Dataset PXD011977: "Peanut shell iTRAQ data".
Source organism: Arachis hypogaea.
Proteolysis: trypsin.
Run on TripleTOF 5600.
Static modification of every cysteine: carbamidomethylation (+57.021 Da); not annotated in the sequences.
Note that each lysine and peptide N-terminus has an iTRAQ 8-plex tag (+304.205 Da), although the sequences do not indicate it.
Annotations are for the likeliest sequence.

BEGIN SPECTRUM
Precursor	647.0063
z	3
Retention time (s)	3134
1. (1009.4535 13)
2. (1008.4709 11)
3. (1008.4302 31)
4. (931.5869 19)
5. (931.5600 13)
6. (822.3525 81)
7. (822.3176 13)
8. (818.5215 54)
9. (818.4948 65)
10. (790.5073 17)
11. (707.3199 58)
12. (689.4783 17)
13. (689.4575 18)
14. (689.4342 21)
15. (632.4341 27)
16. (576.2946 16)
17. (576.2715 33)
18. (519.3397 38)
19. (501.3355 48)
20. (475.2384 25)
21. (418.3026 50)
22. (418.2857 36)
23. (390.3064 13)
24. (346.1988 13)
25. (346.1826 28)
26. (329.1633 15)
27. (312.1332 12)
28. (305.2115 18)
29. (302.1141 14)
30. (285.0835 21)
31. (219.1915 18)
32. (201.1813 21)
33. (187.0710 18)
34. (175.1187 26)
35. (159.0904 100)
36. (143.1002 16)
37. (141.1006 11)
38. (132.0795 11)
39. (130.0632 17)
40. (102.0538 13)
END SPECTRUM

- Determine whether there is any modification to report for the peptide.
  No reportable modification.

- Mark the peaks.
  {"y1+ +R": 175.1187, "y3+ +GN": 346.1826, "y4+ +E": 475.2384, "y5+ +T": 576.2715, "y6+ +M": 707.3199, "y7+ +D": 822.3525, "y8+ +W": 1008.4302, "b1+ +L": 418.3026, "b2+ +T": 519.3397, "b3+ +L": 632.4341, "b4+ +G": 689.4575, "b5+ +E": 818.4948, "b6+ +I": 931.5869, "y3-NH3+": 329.1633, "b2-H2O+": 501.3355, "a1+": 390.3064, "a5+": 790.5073, "int. GE": 187.0710, "int. WD": 302.1141, "Imm-W": 159.0904}

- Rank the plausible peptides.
  1. LTLGEIWDMTEGNR: 99%